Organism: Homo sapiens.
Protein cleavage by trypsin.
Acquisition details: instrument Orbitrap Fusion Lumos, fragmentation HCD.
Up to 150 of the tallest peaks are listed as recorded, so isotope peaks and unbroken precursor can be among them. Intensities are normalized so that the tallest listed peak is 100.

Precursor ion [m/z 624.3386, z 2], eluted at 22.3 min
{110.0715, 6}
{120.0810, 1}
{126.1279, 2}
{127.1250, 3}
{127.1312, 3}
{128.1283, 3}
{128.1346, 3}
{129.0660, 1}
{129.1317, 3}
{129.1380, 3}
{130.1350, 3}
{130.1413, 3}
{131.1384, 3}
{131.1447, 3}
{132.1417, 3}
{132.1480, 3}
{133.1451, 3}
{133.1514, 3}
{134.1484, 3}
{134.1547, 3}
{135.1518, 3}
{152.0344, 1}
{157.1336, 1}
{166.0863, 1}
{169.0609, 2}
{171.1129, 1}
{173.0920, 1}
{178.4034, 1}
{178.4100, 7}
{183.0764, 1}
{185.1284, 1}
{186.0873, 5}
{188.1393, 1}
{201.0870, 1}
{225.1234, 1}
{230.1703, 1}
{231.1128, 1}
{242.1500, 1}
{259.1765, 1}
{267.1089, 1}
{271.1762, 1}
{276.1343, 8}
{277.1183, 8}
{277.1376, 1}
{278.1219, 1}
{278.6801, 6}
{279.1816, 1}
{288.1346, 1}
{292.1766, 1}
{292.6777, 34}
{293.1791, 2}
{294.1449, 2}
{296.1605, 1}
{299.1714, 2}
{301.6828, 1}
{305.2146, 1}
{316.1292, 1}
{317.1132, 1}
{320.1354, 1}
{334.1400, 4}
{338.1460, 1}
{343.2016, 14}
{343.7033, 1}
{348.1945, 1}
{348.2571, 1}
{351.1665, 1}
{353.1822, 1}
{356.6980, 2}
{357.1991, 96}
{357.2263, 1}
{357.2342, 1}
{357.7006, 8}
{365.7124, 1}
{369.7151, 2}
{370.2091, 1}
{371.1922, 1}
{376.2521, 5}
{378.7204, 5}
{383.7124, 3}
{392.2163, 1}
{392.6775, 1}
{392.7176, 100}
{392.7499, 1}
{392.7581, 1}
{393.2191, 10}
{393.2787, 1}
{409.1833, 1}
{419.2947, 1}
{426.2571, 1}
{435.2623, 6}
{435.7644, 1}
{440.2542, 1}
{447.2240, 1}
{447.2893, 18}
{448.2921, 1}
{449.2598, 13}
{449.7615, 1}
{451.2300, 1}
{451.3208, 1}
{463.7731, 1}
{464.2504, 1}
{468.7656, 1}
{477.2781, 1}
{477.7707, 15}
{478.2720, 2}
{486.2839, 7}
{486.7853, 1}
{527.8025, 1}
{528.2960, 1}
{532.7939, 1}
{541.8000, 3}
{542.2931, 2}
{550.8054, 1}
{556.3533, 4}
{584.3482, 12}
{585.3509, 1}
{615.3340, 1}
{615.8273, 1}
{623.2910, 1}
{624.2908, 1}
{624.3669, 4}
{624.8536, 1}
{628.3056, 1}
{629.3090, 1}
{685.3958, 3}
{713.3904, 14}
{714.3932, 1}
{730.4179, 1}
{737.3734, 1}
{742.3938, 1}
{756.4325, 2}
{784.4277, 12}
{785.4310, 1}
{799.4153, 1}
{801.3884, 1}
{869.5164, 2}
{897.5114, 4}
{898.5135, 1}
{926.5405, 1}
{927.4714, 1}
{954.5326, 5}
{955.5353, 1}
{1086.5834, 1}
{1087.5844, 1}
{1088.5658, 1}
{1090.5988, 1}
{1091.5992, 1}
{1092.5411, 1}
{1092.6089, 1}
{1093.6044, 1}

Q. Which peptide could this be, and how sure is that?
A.
1. [TMTpro]-AAHEALGQF (0.99)

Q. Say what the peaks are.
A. 110.07 is H immonium, 120.08 is F immonium, 126.13 is reporter ion, 127.13 is reporter ion, 127.13 is reporter ion, 128.13 is reporter ion, 128.13 is reporter ion, 129.13 is reporter ion, 129.14 is reporter ion, 130.14 is reporter ion, 130.14 is reporter ion, 131.14 is reporter ion, 131.14 is reporter ion, 132.14 is reporter ion, 132.15 is reporter ion, 133.15 is reporter ion, 133.15 is reporter ion, 134.15 is reporter ion, 134.15 is reporter ion, 135.15 is reporter ion, 157.13 is internal AL-CO, 166.09 is y1, 171.11 is internal LG, 173.09 is internal EA-CO, 183.08 is internal EA-H2O, 185.13 is internal AL, 186.09 is internal GQ, 201.09 is internal EA, 242.15 is internal ALG, 267.11 is internal HE, 276.13 is y2-H2O, 277.12 is y2-NH3, 277.14 is y2-H2O+i, 278.12 is y2-NH3+i, 294.14 is y2, 299.17 is internal LGQ, 305.21 is intact tag, 320.14 is internal AHE-H2O, 334.14 is y3-NH3, 338.15 is internal AHE, 348.19 is b4-H2O²⁺, 348.26 is a1, 351.17 is y3, 357.20 is b4²⁺, 357.70 is b4²⁺+i, 370.21 is internal ALGQ, 371.19 is internal EALG, 376.25 is b1, 383.71 is b5-H2O²⁺, 392.72 is b5²⁺, 393.22 is b5²⁺+i, 409.18 is internal AHEA, 419.29 is a2, 440.25 is b6-H2O²⁺, 447.22 is y4-NH3, 447.29 is b2, 448.29 is b2+i, 449.26 is b6²⁺, 449.76 is b6²⁺+i, 451.23 is internal HEAL, 464.25 is y4, 468.77 is b7-H2O²⁺, 477.77 is b7²⁺, 478.27 is b7²⁺+i, 532.79 is b8-H2O²⁺, 541.80 is b8²⁺, 556.35 is a3, 584.35 is b3, 585.35 is b3+i, 615.33 is parent-H2O²⁺, 615.83 is parent-NH3²⁺, 685.40 is a4, 713.39 is b4, 714.39 is b4+i, 756.43 is a5, 784.43 is b5, 785.43 is b5+i, 801.39 is y7, 869.52 is a6, 897.51 is b6, 898.51 is b6+i, 926.54 is a7, 954.53 is b7, 955.54 is b7+i

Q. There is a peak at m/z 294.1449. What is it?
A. For m/z 294.1449, the assignment is y2: the last 2 residues (QF), charge 1+.

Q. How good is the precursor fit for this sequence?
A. The theoretical value, m/z 624.3388, yields a relative error of -0.3 ppm.

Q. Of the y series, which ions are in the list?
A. y1, y2, y3, y4 and y7.